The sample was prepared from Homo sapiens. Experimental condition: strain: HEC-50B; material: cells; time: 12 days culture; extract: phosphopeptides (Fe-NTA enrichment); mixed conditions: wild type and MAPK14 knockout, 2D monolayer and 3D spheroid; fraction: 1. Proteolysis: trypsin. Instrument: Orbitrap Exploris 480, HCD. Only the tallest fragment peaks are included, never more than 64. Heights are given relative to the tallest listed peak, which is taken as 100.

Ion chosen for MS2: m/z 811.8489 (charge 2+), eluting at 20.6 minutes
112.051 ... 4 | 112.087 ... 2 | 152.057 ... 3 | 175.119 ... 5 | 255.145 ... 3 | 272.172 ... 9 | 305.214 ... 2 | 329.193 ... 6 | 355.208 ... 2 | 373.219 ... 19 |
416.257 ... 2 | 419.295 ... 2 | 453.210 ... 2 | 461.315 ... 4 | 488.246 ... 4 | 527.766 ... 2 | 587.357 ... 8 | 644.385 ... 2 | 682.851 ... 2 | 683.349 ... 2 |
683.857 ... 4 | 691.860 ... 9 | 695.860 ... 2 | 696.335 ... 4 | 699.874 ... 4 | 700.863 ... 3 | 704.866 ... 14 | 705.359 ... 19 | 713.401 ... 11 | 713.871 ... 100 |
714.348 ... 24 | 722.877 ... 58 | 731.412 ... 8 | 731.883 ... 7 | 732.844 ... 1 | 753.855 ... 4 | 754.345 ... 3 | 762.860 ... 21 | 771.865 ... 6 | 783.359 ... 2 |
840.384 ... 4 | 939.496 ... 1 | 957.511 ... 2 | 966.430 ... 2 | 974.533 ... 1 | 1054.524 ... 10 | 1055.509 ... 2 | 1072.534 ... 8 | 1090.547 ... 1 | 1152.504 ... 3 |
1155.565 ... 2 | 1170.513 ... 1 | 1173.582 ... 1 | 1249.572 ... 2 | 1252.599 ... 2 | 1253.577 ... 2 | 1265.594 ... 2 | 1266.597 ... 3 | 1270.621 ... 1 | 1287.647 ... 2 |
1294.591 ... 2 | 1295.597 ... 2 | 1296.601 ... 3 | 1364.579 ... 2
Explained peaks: {"immonium R-NH3": 112.087, "y1": 175.119, "y2-NH3": 255.145, "y2": 272.172, "cleaved tag": 305.214, "y3-H3PO4": 355.208, "b1": 461.315, "b3-H3PO4": 587.357, "b4-H3PO4": 644.385, "y6-H3PO4": 696.335, "b5-H3PO4": 731.412, "p-H3PO4^2+": 762.860, "y7-H3PO4": 783.359, "y8-H3PO4": 840.384, "b7-H3PO4": 957.511, "b8-H3PO4": 1072.534, "b8-H2O": 1152.504, "b8": 1170.513}
Best hit: (+304.21)-RGS(+79.97)GSPEDT(+79.97)PR
Estimated probability: 0.95
Other possibilities: none found
PTMs: a TMTpro tag on the N-terminus, phosphorylation on S3 and phosphorylation on T9; Chemical formula: C53[13C]7H102N18[15N]2O28P2; Calculated monoisotopic mass: 1621.6823 Da; Explained intensity: 20%; Source protein: Dedicator of cytokinesis protein 6 (DOCK6, Q96HP0); Location: 174-184